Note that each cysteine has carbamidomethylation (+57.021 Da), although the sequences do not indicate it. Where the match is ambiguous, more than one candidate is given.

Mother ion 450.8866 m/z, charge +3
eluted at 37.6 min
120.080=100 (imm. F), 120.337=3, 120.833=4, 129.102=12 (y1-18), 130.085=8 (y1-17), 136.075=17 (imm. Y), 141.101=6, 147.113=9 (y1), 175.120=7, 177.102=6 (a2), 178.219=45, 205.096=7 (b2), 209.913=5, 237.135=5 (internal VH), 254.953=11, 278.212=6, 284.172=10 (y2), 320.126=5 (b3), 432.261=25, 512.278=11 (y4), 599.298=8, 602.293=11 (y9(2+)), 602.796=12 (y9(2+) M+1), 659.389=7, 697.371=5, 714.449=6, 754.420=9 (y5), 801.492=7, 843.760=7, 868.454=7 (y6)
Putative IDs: {"FGDYNK[GG]EVHK": "very strong"}
Monoisotopic mass: 1349.6364 Da | Precursor error: +1.2 ppm | Matched intensity: 60% | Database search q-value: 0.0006 | Protein's organism: Homo sapiens | Precursor neutral mass: 1349.638 Da | Residues the ladder does not order: E7-V8

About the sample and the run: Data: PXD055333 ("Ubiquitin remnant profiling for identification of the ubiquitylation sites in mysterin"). The sample was prepared from Homo sapiens. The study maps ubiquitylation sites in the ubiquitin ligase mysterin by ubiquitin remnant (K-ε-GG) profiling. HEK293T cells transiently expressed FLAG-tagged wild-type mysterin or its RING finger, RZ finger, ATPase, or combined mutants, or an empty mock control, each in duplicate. The sample: strain: HEK293T; material: cells; genotype: mysterin RING finger and ATPase mutant (H4014N/K2426A/K2775A) overexpression; extract: K-ε-GG ubiquitin remnant peptide enrichment. Protein cleavage by trypsin. Note that the data were acquired on Orbitrap Fusion Lumos with HCD fragmentation.